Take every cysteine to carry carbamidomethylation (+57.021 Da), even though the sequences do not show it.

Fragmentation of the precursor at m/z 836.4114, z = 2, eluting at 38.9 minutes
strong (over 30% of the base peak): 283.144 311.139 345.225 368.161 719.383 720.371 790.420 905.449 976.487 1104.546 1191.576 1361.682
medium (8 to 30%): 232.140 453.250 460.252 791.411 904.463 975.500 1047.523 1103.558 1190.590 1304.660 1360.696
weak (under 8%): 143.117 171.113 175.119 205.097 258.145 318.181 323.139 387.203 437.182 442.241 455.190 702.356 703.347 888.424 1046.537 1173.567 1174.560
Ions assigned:
m/z 1191.576: y12
m/z 345.225: y3
m/z 368.161: b3
m/z 1104.546: y11
m/z 283.144: a2
m/z 976.487: y9
m/z 1361.682: y14
m/z 720.371: y6
m/z 311.139: b2
m/z 905.449: y8
m/z 791.411: y7
m/z 1047.523: y10
m/z 232.140: y2
m/z 460.252: y4
m/z 1304.660: y13
m/z 258.145: int GLS
m/z 175.119: y1
m/z 1174.560: y12-NH3
m/z 1173.567: y12-H2O
m/z 888.424: y8-NH3
m/z 703.347: y6-NH3
m/z 143.117: int GL-CO
m/z 442.241: y4-H2O
m/z 318.181: int FGL
m/z 205.097: int FG
m/z 171.113: int GL
Top candidate: YFGLSGAANAPYN(deam)LGR 0.98
PTMs: deamidation on N13
Theoretical neutral mass: 1670.8053 Da
Explained intensity: 80%
Bond coverage: 13 of 15
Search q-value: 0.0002
Protein: Peptidase subfamily M43A (Fjoh_4597, A5FB17)
Location: 208-223
Species: Flavobacterium johnsoniae

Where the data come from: The sample derives from Flavobacterium johnsoniae UW101. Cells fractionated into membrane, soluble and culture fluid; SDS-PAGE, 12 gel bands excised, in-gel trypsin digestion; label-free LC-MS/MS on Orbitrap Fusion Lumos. The sample: strain: UW101; extract: SDS-PAGE gel bands, trypsin digest. For digestion, trypsin was used. MS instrument: Orbitrap Fusion Lumos.